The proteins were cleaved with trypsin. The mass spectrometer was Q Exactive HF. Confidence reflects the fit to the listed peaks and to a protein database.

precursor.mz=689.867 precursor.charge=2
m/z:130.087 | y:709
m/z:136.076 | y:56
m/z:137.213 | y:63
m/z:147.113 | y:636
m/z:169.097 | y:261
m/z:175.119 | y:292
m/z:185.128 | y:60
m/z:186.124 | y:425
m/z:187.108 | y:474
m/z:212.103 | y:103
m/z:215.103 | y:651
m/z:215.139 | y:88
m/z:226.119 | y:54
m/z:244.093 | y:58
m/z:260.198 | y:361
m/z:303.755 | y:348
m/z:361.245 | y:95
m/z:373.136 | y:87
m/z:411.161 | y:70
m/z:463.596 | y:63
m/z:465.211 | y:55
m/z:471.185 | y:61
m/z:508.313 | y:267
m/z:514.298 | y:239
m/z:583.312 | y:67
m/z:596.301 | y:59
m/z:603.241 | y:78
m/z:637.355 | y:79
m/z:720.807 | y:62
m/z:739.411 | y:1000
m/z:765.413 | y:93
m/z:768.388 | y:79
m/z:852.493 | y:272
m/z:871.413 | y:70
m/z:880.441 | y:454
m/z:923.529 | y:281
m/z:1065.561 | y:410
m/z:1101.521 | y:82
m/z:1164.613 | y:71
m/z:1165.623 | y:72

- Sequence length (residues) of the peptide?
  Peptide length = 12 residues.

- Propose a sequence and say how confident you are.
  VDVGKDQEFTIK
Confidence: confident

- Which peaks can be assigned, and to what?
  130.087 y1-NH3+ | 147.113 y1+ | 186.124 internal GK | 187.108 a2+ | 215.103 b2+ | 215.139 internal TI | 244.093 internal DQ | 260.198 y2+ | 361.245 y3+ | 373.136 internal DQE | 508.313 y4+ | 596.301 b6-H2O+ | 637.355 y5+ | 765.413 y6+ | 871.413 b8+ | 880.441 y7+ | 1065.561 y9+ | 1101.521 b10-H2O+
Likely also present: VNNQALPQPIER, charge 2, m/z 689.88; its peaks: 175.119 y1+ | 514.298 y4+ | 739.411 y6+ | 852.493 y7+ | 923.529 y8+